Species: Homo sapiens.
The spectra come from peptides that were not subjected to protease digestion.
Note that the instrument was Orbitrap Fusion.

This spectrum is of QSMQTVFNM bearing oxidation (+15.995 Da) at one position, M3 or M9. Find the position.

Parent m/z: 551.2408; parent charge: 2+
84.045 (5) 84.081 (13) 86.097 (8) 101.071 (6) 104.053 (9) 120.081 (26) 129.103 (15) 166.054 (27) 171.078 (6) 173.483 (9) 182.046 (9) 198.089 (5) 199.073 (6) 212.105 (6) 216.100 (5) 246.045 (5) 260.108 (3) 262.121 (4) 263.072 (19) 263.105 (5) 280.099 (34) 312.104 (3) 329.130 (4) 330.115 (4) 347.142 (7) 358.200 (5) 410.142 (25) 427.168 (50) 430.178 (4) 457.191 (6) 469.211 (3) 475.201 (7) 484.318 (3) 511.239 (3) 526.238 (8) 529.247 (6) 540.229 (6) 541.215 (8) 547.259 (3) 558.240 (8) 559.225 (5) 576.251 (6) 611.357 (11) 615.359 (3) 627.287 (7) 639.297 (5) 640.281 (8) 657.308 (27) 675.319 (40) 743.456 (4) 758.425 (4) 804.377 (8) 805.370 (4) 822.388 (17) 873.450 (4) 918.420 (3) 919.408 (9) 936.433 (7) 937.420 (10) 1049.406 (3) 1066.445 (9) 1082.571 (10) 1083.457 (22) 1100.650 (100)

Supporting ion data: y2 at 280.099, y3 at 427.168 and b6 at 675.319. Fit: M9, not M3. M9 carries the modification: QSMQTVFNM[Oxidation].

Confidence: high, 99%
What each peak is:
y1 166.054
y2 280.099
y3 427.168
y4 526.238
y5 627.287
b2 216.100
b3 347.142
b4 475.201
b5 576.251
b6 675.319
b7 822.388
b8 936.433
y2-NH3 263.072
y3-NH3 410.142
b2-H2O 198.089
b2-NH3 199.073
b3-H2O 329.130
b3-NH3 330.115
b4-H2O 457.191
b5-H2O 558.240
b5-NH3 559.225
b6-H2O 657.308
b7-H2O 804.377
b7-NH3 805.370
b8-H2O 918.420
b8-NH3 919.408
a1 101.071
int. MQ 260.108
int. FN 262.121
Q-NH3 immonium 84.045
M immonium 104.053
F immonium 120.081